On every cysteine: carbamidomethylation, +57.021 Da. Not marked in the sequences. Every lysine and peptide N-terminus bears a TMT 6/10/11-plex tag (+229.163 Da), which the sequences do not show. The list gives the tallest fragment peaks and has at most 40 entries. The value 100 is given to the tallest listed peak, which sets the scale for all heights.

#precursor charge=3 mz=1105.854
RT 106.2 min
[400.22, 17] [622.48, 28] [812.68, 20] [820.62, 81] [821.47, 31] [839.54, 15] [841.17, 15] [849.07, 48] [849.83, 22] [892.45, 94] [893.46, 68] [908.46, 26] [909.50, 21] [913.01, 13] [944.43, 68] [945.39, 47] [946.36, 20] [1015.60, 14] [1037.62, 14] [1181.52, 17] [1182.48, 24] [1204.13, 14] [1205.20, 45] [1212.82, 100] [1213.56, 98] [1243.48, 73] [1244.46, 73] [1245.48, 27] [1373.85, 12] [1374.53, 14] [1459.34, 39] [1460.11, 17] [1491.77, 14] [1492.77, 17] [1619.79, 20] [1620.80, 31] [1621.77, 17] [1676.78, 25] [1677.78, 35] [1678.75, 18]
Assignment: GLP[Oxidation]GPPGAP[Oxidation]GPQGFQGPP[Oxidation]GEP[Oxidation]GEP[Oxidation]GGSGPM[Oxidation]GPR [15%]; else GLP[Oxidation]GPPGAP[Oxidation]GPQGFQGPP[Oxidation]GEP[Oxidation]GEP[Oxidation]GGSGP[Oxidation]MGPR [5%]; else GLP[Oxidation]GPPGAP[Oxidation]GPQGFQGPP[Oxidation]GEP[Oxidation]GEP[Oxidation]GGSGPMGP[Oxidation]R [5%]; else GLPGPP[Oxidation]GAP[Oxidation]GPQGFQGPP[Oxidation]GEP[Oxidation]GEP[Oxidation]GGSGP[Oxidation]MGPR [5%]
The doubt is over which residue is modified.
Measured neutral mass: 3314.540 Da
Peak assignments, assuming the first:
1212.82,y25++
892.45,b8
820.62,y17++
1243.48,y13
944.43,y10
893.46,b8 isotope
849.07,y18++
945.39,y10 isotope
622.48,y13++
1676.78,b16
1619.79,b15
400.22,b2
1491.77,b14
913.01,y19++
1373.85,y29++

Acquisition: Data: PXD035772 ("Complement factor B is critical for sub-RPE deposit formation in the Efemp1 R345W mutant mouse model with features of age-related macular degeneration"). The sample was sourced from Mus musculus. Digestion was done with trypsin. Mass spectrometer: Orbitrap Fusion Lumos. Fragmentation method: CID. Low-resolution MS/MS; allow 0.5 m/z on fragment masses.